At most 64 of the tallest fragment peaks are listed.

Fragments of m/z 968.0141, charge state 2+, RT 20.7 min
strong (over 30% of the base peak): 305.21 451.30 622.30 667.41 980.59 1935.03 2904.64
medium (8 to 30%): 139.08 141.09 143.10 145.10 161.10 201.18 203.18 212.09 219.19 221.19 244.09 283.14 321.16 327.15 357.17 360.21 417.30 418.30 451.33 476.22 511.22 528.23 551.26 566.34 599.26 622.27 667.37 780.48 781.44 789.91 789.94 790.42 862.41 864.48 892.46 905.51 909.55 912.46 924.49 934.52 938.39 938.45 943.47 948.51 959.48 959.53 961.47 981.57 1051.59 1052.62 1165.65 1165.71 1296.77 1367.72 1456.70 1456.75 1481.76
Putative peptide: QDLPNAMNAAEITDK(itraq8) (very strong)
Mods: an iTRAQ 8-plex tag on K15; Elemental formula: C74[13C]7H135N22[15N]O29S; Error: +21.4 ppm; Intensity explained: 19%; Backbone bonds with an ion: 8 of 14
Peaks accounted for: 244.09 [b2], 305.21 [tag ion], 357.17 [b3], 566.34 [y2], 780.48 [y4], 789.91 [y12^2], 938.39 [b9-NH3], 959.48 [prec-NH3^2], 1051.59 [y7], 1165.65 [y8], 1367.72 [y10], 1481.76 [y11]

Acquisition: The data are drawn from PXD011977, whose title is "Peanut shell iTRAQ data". The sample derives from Arachis hypogaea. Experimental condition: run type: fraction series; material: shell; extract: high-pH reversed-phase peptide fraction; itraq channels: mixed treatment conditions. Cleavage enzyme: trypsin. Analysis was carried out on TripleTOF 5600.